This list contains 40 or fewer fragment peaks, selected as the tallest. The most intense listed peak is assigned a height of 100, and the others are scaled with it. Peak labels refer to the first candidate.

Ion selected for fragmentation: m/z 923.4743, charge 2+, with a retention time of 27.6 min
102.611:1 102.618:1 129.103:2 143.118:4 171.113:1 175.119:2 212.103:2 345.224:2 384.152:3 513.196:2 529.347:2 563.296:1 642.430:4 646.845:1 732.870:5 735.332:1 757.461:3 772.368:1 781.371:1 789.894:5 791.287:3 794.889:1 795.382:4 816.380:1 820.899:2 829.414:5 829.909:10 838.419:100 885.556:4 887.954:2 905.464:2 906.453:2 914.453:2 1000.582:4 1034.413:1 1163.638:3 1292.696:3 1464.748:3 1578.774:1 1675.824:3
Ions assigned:
143.118 → a2
171.113 → b2
175.119 → y1
212.103 → internal PN
345.224 → y3
384.152 → internal PNGD
513.196 → internal PNGDE
529.347 → y5
642.430 → y6
646.845 → y11^2+
732.870 → y13^2+
757.461 → y7
781.371 → y14-NH3^2+
789.894 → y14^2+
829.414 → y15-H2O^2+
829.909 → y15-NH3^2+
838.419 → y15^2+
885.556 → y8
887.954 → y16^2+
914.453 → precursor-H2O^2+
1000.582 → y9
1163.638 → y10
1292.696 → y11
1464.748 → y13
1578.774 → y14
1675.824 → y15
Ranking:
* AVPNGDEYDKDIALGIR 0.99
Precursor mass error: +3.9 ppm; Intensity explained: 88%; Bonds covered: 13 of 16; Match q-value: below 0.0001; Protein match: Peptidase S8 and S53 subtilisin kexin sedolisin (Celly_1303, F0RH90); Taxon: Cellulophaga lytica; Observed mass: 1844.934 Da; Residues the ladder does not order: G5-D6, A13-L14, G15-I16

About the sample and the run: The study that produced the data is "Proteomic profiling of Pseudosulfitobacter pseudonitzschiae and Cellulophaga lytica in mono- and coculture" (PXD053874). Species in the dataset: Cellulophaga lytica and Pseudosulfitobacter pseudonitzschiae. The sample: material: cells from agar colonies; medium: RMAR agar (1.2% agar). The peptides result from digestion with trypsin. Acquisition details: instrument Orbitrap Exploris 480, fragmentation HCD.